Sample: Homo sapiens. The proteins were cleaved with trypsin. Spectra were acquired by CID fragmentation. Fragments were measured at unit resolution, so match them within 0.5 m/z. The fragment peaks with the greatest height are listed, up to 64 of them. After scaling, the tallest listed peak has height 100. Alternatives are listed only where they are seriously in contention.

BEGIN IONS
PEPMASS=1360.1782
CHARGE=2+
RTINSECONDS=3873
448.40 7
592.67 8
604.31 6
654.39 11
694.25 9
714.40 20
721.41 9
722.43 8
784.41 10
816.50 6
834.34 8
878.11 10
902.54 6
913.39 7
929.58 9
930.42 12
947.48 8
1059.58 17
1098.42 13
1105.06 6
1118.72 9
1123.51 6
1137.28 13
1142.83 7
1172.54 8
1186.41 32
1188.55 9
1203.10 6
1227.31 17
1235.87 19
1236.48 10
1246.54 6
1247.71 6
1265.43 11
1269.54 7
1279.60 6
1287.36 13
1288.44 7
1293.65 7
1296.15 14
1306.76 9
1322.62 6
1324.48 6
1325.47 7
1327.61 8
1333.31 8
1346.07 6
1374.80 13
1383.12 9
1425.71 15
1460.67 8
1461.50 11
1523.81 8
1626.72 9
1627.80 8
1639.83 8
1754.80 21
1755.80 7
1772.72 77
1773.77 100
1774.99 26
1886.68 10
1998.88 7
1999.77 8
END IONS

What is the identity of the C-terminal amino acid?
Lysine, symbol K.

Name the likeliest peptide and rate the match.
YAATSQVLLPSKDVMQGTDEHVVCK (high, 99%)

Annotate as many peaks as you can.
448.40 is y4 | 604.31 is b6-H2O | 714.40 is y6 | 721.41 is b7 | 816.50 is b8-H2O | 834.34 is b8 | 878.11 is y16-H2O++ | 913.39 is y8-NH3 | 929.58 is b9-H2O | 930.42 is y8 or b9-NH3 | 947.48 is b9 | 1098.42 is y10-NH3 | 1186.41 is b22++ | 1235.87 is b23++ | 1246.54 is y11 | 1247.71 is y11 isotope | 1287.36 is b24++ | 1327.61 is y12-H2O | 1374.80 is b13 | 1460.67 is y13 | 1754.80 is y16-H2O | 1772.72 is y16 | 1773.77 is y16 isotope | 1998.88 is y18 | 1999.77 is y18 isotope